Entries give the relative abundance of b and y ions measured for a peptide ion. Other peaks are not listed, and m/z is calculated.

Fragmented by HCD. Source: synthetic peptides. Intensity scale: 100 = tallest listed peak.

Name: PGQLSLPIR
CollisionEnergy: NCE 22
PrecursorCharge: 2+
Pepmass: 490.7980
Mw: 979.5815
peaks:
  155.081: 15  # b2
  175.119: 8  # y1
  283.140: 70  # b3
  288.203: 1  # y2
  385.256: 46  # y3
  396.224: 45  # b4
  413.761: 18  # y7 2+
  442.272: 1  # y8 2+
  483.256: 14  # b5
  498.340: 29  # y4
  585.372: 100  # y5
  596.340: 13  # b6
  693.393: 1  # b7
  698.456: 62  # y6
  806.477: 4  # b8
  826.515: 22  # y7
  883.536: 42  # y8

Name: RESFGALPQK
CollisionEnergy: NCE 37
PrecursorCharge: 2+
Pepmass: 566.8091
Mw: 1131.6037
peaks:
  147.113: 45  # y1
  275.171: 10  # y2
  324.659: 1  # b6 2+
  372.224: 53  # y3
  485.308: 1  # y4
  520.251: 2  # b4
  577.273: 11  # b5
  648.310: 75  # b6
  761.394: 100  # b7
  858.447: 2  # b8
  986.505: 10  # b9

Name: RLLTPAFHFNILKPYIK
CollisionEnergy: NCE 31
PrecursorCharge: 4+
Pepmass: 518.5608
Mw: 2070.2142
peaks:
  147.113: 25  # y1
  242.666: 3  # b4 2+
  260.197: 18  # y2
  260.660: 16  # y4 2+
  270.192: 12  # b2
  291.192: 3  # b5 2+
  324.708: 4  # y5 2+
  326.711: 1  # b6 2+
  381.250: 1  # y6 2+
  383.277: 47  # b3
  423.260: 9  # y3
  424.920: 11  # y10 3+
  437.792: 1  # y7 2+
  468.774: 23  # b8 2+
  473.943: 8  # y11 3+
  484.324: 57  # b4
  494.813: 2  # y8 2+
  520.313: 85  # y4
  529.973: 24  # y13 3+
  542.309: 19  # b9 2+
  550.328: 5  # b14 3+
  563.656: 1  # y14 3+
  568.347: 13  # y9 2+
  599.330: 100  # b10 2+
  604.682: 12  # b15 3+
  636.877: 36  # y10 2+
  642.377: 27  # b16 3+
  648.408: 24  # y5
  652.414: 32  # b6
  655.872: 66  # b11 2+
  710.411: 21  # y11 2+
  712.414: 18  # b12 2+
  745.930: 11  # y12 2+
  761.492: 9  # y6
  776.462: 10  # b13 2+
  794.456: 24  # y13 2+
  799.482: 20  # b7
  824.988: 1  # b14 2+
  844.980: 1  # y14 2+
  874.576: 2  # y7
  936.541: 3  # b8
  988.619: 5  # y8
  1135.687: 6  # y9
  1272.746: 1  # y10

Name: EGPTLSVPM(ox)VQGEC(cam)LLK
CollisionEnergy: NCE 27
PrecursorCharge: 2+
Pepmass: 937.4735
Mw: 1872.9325
peaks:
  147.113: 2  # y1
  260.197: 1  # y2
  284.124: 1  # b3
  373.281: 1  # y3
  385.172: 2  # b4
  498.256: 8  # b5
  533.312: 3  # y4
  585.288: 4  # b6
  595.799: 8  # y10 2+
  645.333: 1  # y11 2+
  662.354: 1  # y5
  684.356: 8  # b7
  719.376: 6  # y6
  781.409: 1  # b8
  844.442: 4  # y15 2+
  847.434: 3  # y7
  872.952: 1  # y16 2+
  928.444: 5  # b9
  946.503: 3  # y8
  1027.513: 1  # b10
  1093.538: 1  # y9
  1190.591: 100  # y10
  1289.659: 9  # y11
  1376.691: 27  # y12
  1489.775: 3  # y13

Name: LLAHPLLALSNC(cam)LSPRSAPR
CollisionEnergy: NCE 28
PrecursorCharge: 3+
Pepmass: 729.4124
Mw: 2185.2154
peaks:
  175.119: 2  # y1
  227.175: 6  # b2
  298.213: 1  # b3
  435.271: 26  # b4
  579.296: 1  # y10 2+
  622.812: 3  # y11 2+
  679.354: 4  # y12 2+
  714.872: 6  # y13 2+
  758.492: 1  # b7
  771.414: 8  # y14 2+
  827.956: 4  # y15 2+
  876.483: 100  # y16 2+
  945.012: 6  # y17 2+
  980.531: 5  # y18 2+

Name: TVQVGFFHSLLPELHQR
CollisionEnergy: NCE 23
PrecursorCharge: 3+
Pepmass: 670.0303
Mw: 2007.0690
peaks:
  175.119: 1  # y1
  201.123: 33  # b2
  277.164: 1  # y4 2+
  303.178: 1  # y2
  329.182: 25  # b3
  390.212: 30  # y6 2+
  428.250: 7  # b4
  440.236: 3  # y3
  446.754: 3  # y7 2+
  485.272: 1  # b5
  502.253: 1  # b9 2+
  553.320: 1  # y4
  558.795: 3  # b10 2+
  615.338: 8  # b11 2+
  615.341: 8  # y10 2+
  688.875: 6  # y11 2+
  762.410: 7  # y12 2+
  779.409: 32  # b7
  779.416: 32  # y6
  790.920: 62  # y13 2+
  840.454: 47  # y14 2+
  892.500: 4  # y7
  904.484: 100  # y15 2+
  1092.616: 3  # y9
  1116.584: 2  # b10
  1229.668: 7  # b11
  1229.675: 7  # y10

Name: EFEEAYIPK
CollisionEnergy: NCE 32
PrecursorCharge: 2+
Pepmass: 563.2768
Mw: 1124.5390
peaks:
  147.113: 45  # y1
  244.166: 100  # y2
  277.118: 8  # b2
  357.250: 11  # y3
  520.313: 6  # y4
  591.350: 10  # y5
  720.393: 14  # y6
  849.435: 13  # y7

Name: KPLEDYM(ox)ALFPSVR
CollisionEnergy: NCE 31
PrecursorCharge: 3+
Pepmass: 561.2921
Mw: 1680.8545
peaks:
  175.119: 7  # y1
  226.155: 1  # b2
  229.640: 17  # y4 2+
  274.187: 1  # y2
  303.174: 6  # y5 2+
  339.239: 2  # b3
  361.219: 7  # y3
  373.690: 2  # b6 2+
  447.207: 17  # b7 2+
  458.272: 100  # y4
  468.282: 2  # b4
  482.726: 7  # b8 2+
  539.268: 1  # b9 2+
  550.284: 1  # y9 2+
  583.309: 8  # b5
  605.341: 74  # y5
  718.425: 16  # y6
  746.372: 24  # b6
  789.462: 18  # y7
  893.407: 11  # b7
  964.444: 30  # b8
  1077.529: 10  # b9
  1224.597: 1  # b10

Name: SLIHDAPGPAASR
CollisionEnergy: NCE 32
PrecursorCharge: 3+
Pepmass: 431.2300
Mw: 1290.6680
peaks:
  175.119: 15  # y1
  201.123: 8  # b2
  251.143: 71  # y5 2+
  262.151: 9  # y2
  279.653: 1  # y6 2+
  283.650: 2  # b5 2+
  314.207: 1  # b3
  319.169: 3  # b6 2+
  328.180: 8  # y7 2+
  333.188: 52  # y3
  367.695: 2  # b7 2+
  396.206: 2  # b8 2+
  404.225: 100  # y4
  451.266: 10  # b4
  480.251: 1  # b10 2+
  489.741: 6  # y10 2+
  501.278: 59  # y5
  546.283: 1  # y11 2+
  558.299: 60  # y6
  566.293: 36  # b5
  637.330: 58  # b6
  655.352: 16  # y7
  726.389: 7  # y8
  734.383: 2  # b7
  791.405: 38  # b8
  841.416: 8  # y9

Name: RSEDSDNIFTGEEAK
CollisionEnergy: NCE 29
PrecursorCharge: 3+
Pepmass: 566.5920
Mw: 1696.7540
peaks:
  147.113: 8  # y1
  218.150: 8  # y2
  244.140: 4  # b2
  288.125: 4  # b5 2+
  317.656: 1  # y6 2+
  345.638: 1  # b6 2+
  347.193: 4  # y3
  373.183: 3  # b3
  391.190: 4  # y7 2+
  402.660: 3  # b7 2+
  459.202: 4  # b8 2+
  476.235: 2  # y4
  488.210: 14  # b4
  533.257: 28  # y5
  575.242: 8  # b5
  634.304: 56  # y6
  690.269: 32  # b6
  776.332: 4  # b14 2+
  781.373: 80  # y7
  804.312: 100  # b7
  894.457: 3  # y8
  917.396: 28  # b8
  1064.464: 2  # b9

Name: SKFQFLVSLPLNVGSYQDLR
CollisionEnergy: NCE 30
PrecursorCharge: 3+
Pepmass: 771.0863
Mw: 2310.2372
peaks:
  175.119: 5  # y1
  216.134: 4  # b2
  288.203: 24  # y2
  363.203: 2  # b3
  403.230: 3  # y3
  469.241: 3  # y8 2+
  491.261: 3  # b4
  531.289: 7  # y4
  574.329: 4  # b10 2+
  631.330: 26  # y11 2+
  638.330: 6  # b5
  687.872: 4  # y12 2+
  694.352: 12  # y5
  737.427: 4  # b13 2+
  751.414: 9  # b6
  781.384: 16  # y6
  838.405: 100  # y7
  850.482: 13  # b7
  937.474: 31  # y8
  1050.598: 23  # b9
  1051.517: 34  # y9
  1164.601: 9  # y10
  1260.735: 4  # b11
  1261.654: 19  # y11
  1374.738: 2  # y12
  1374.778: 2  # b12

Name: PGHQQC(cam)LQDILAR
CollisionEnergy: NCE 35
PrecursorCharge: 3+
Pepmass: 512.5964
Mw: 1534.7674
peaks:
  155.081: 9  # b2
  175.119: 48  # y1
  210.603: 5  # b4 2+
  246.156: 17  # y2
  274.632: 17  # b5 2+
  292.140: 23  # b3
  294.179: 2  # y5 2+
  354.648: 47  # b6 2+
  359.240: 51  # y3
  411.190: 11  # b7 2+
  420.199: 35  # b4
  472.324: 62  # y4
  475.219: 9  # b8 2+
  532.733: 18  # b9 2+
  548.258: 19  # b5
  587.351: 100  # y5
  708.288: 24  # b6
  715.410: 64  # y6
  719.865: 3  # y12 2+
  821.372: 13  # b7
  828.494: 12  # y7
  949.431: 2  # b8
  988.524: 5  # y8
  1064.458: 3  # b9

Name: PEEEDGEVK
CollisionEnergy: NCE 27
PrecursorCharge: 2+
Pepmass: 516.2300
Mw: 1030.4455
peaks:
  147.113: 29  # y1
  227.103: 60  # b2
  246.181: 44  # y2
  356.145: 17  # b3
  432.245: 19  # y4
  485.188: 11  # b4
  547.272: 10  # y5
  600.215: 17  # b5
  657.236: 3  # b6
  676.315: 21  # y6
  786.279: 28  # b7
  805.357: 100  # y7
  885.347: 9  # b8
  934.400: 72  # y8

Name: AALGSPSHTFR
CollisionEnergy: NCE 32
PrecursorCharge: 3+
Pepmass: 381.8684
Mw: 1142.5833
peaks:
  143.081: 29  # b2
  175.119: 38  # y1
  280.651: 35  # y4 2+
  322.187: 12  # y2
  324.167: 18  # y5 2+
  372.693: 100  # y6 2+
  416.209: 19  # y7 2+
  423.235: 33  # y3
  444.720: 14  # y8 2+
  501.262: 5  # y9 2+
  560.294: 40  # y4
  647.326: 61  # y5
  744.379: 75  # y6
  831.411: 12  # y7
  888.432: 43  # y8